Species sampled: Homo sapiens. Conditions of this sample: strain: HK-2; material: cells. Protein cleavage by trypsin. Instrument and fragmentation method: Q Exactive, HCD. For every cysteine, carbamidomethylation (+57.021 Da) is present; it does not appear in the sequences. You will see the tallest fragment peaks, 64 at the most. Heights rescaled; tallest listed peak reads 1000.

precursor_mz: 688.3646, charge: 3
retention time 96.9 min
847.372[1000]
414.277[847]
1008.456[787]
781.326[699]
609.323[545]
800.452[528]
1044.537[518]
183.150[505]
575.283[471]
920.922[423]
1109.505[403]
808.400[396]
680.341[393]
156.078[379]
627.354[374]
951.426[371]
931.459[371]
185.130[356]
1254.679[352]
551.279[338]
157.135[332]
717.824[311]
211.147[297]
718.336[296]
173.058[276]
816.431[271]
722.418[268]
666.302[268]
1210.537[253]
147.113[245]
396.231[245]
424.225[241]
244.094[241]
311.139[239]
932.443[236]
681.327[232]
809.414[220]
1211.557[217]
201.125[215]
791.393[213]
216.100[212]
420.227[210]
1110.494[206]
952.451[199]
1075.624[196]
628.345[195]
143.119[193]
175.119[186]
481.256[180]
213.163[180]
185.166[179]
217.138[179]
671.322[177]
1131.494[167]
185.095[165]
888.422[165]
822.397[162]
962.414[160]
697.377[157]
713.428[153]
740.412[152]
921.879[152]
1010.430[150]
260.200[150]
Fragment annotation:
y1 +K: 147.113
y2 +L: 260.200
y3 +C: 420.227
y4 +M: 551.279
y5 +D: 666.302
y6 +D: 781.326
y8 +GI: 951.426
y9 +G: 1008.456
y10 +T: 1109.505
y11 +T: 1210.537
b2 +LA: 185.130
b7: 627.354
y15-H2O^2+: 816.431
y18-NH3^2+: 931.459
b5-H2O: 396.231
b7-H2O: 609.323
b8-H2O: 722.418
a2: 157.135
TGG internal: 216.100
Sequence: LATGANVILTTGGIDDMCLK (prob. 0.99)
Modifications: only the fixed ones | Chemical formula: C87H151N23O30S2 | Theoretical neutral mass: 2062.0439 Da | Share of listed intensity explained: 35% | Backbone bonds with an ion: 12 of 19 | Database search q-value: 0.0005 | Species: Homo sapiens | Specificity: one end was not made by the enzyme